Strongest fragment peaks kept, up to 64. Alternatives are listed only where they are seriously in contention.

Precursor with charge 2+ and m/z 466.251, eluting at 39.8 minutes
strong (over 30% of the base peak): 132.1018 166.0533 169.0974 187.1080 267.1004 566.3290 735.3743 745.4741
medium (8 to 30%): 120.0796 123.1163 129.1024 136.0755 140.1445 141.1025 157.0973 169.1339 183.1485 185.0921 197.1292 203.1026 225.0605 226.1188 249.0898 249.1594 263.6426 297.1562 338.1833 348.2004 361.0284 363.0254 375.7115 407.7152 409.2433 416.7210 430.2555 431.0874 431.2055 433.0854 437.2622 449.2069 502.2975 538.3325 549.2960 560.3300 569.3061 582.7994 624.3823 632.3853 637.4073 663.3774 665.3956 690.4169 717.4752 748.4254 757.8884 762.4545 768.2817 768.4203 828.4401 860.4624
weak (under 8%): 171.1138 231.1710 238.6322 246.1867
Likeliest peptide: VPQAGLVTM[+15.9949]
Match probability: 0.95
Close rivals: n/a
PTMs: oxidation on M9
Calculated monoisotopic mass: 930.4845 Da
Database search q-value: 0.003
Taxon: Homo sapiens
Peaks accounted for:
ion	m/z
y1	166.0533
a2	169.1339
b2	197.1292
y2-CH4SO	203.1026
y2-H2O	249.0898
y2	267.1004
PQA internal	297.1562
a6	538.3325
b6-NH3	549.2960
b6	566.3290
a7	637.4073
b7	665.3956
y7	735.3743
b8-H2O	748.4254
y8-CH4SO	768.4203

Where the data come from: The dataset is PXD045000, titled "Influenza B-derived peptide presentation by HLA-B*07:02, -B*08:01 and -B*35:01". The sample analysed here came from Homo sapiens. The study identifies influenza B virus peptides presented by HLA-B*07:02, -B*08:01 and -B*35:01, using C1R B-lymphoblastoid cells transfected with each allele, infected with influenza B or left uninfected, and profiling HLA class I immunopeptidomes. This deposit holds the uninfected C1R.B*07:02 and C1R.B*35:01 samples, each split into 9 peptide fraction pools. Sample conditions: strain: C1R.B*07:02; material: B-lymphoblastoid cells; genotype: transfected with HLA-B*07:02; treatment: uninfected; extract: HLA class I peptides immunopurified with W6/32 antibody; fraction: pool 6. Was there a digestion step? No, the peptides were measured without protease treatment. MS/MS acquired on Q Exactive.